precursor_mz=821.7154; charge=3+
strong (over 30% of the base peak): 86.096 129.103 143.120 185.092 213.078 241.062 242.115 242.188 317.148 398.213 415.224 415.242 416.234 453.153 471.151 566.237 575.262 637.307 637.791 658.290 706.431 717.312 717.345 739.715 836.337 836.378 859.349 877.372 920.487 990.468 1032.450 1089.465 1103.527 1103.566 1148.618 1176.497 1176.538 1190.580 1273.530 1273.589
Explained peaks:
415.224 → y4
575.262 → y5 +C[Carbamidomethyl]
836.337 → y7 +C[Carbamidomethyl]T
1032.450 → y9 +PV
1089.465 → y10 +G
1176.497 → y11 +S
1273.589 → y12 +P
717.345 → b5
877.372 → b6 +C[Carbamidomethyl]
990.468 → b7 +L
1103.527 → b8 +L
1190.580 → b9 +S
129.103 → y1-18
658.290 → y6-18
859.349 → b6-18
185.092 → int. SP
242.115 → int. PSG
86.096 → L/I immonium
Proposed sequence: KC[Carbamidomethyl]EWLC[Carbamidomethyl]LLSPSGPVC[Carbamidomethyl]TC[Carbamidomethyl]PNGK [99%]
Precursor mass error: +1.2 ppm
Share of listed intensity explained: 49%
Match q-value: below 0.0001
Taxon: Homo sapiens
Measured neutral mass: 2462.124 Da
Order not fixed by the main ion series: K1-L5, P13-V14, C15-T16, P18-K21

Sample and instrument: Sampled organism(s): Homo sapiens. Digested with trypsin. Data acquired on TripleTOF 5600.